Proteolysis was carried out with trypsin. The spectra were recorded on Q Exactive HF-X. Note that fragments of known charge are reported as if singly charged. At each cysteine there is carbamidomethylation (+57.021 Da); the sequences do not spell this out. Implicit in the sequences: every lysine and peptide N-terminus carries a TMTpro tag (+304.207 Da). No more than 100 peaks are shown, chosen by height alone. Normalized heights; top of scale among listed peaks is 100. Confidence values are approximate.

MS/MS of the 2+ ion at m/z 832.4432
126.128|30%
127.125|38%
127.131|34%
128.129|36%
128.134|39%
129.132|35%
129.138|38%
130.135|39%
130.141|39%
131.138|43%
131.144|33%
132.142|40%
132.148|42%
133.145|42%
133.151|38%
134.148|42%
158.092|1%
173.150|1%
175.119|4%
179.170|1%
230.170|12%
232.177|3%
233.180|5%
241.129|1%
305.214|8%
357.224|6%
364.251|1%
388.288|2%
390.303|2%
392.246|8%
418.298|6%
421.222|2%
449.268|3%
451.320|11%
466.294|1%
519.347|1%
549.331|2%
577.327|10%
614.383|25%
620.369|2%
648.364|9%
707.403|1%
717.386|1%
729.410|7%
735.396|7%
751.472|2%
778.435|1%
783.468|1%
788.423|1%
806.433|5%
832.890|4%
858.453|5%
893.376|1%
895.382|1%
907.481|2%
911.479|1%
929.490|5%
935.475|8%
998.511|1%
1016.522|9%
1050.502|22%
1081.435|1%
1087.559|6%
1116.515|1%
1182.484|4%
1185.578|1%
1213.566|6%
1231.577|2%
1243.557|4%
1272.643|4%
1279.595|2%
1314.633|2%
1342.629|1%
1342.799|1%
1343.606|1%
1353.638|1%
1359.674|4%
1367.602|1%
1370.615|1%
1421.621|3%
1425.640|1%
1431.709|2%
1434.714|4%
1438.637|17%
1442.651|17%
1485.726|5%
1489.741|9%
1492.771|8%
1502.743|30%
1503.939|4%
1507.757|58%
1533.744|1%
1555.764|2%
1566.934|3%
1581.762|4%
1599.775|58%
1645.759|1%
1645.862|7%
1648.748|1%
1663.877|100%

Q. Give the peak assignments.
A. 451.32 = y(1), 614.38 = y(2), 729.41 = y(3), 858.45 = y(4), 929.49 = y(5), 1016.52 = y(6), 1087.56 = y(7), 1272.64 = y(9), 392.25 = b(1), 449.27 = b(2), 577.33 = b(3), 648.36 = b(4), 735.40 = b(5), 806.43 = b(6), 935.48 = b(7), 1050.50 = b(8), 1213.57 = b(9), 911.48 = y(5)-H2O, 998.51 = y(6)-H2O, 717.39 = b(5)-H2O, 788.42 = b(6)-H2O, 364.25 = a(1), 549.33 = a(3), 620.37 = a(4), 707.40 = a(5), 778.44 = a(6), 907.48 = a(7), 1185.58 = a(9), 1663.88 = p, 305.21 = whole tag, 126.13 = reporter, 127.13 = reporter, 127.13 = reporter, 128.13 = reporter, 128.13 = reporter, 129.13 = reporter, 129.14 = reporter, 130.14 = reporter, 130.14 = reporter, 131.14 = reporter, 131.14 = reporter, 132.14 = reporter, 132.15 = reporter, 133.15 = reporter, 133.15 = reporter, 134.15 = reporter

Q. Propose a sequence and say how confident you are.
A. SGQASAEDYK
Estimated probability: 99%

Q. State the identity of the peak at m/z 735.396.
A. You are looking at b(5) at m/z 735.396, which corresponds to the first 5 residues (SGQAS), charge 1+.